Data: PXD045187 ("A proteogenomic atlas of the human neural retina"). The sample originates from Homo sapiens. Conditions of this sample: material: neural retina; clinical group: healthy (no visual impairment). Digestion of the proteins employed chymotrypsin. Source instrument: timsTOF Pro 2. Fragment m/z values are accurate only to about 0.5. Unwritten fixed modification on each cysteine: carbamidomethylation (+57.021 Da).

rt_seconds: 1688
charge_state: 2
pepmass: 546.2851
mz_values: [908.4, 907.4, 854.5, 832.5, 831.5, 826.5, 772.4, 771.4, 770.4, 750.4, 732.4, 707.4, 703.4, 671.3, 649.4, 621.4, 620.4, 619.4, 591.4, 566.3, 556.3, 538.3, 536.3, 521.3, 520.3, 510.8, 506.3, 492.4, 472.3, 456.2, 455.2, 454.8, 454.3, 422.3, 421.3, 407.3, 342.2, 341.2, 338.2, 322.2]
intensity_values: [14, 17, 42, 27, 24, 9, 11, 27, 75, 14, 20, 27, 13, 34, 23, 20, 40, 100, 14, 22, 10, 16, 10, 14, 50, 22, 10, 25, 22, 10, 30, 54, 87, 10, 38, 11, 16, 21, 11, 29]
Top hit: ALHVDITHW - confident, 99%
Elemental formula: C51H74N14O13
Monoisotopic mass: 1090.5560 Da
Matched intensity: 40%
Bond coverage: 7 of 8
Species: Homo sapiens
Observed mass: 1090.556 Da
Order not shown by the fragments: H8-W9
Assigned peaks: 322.2 b3 | 342.2 y2 | 421.3 b4 | 422.3 b4 iso1 | 454.3 y7²⁺ | 510.8 y8²⁺ | 536.3 b5 | 556.3 y4 | 649.4 b6 | 671.3 y5 | 732.4 b7-H2O | 750.4 b7 | 770.4 y6 | 771.4 y6 iso1 | 907.4 y7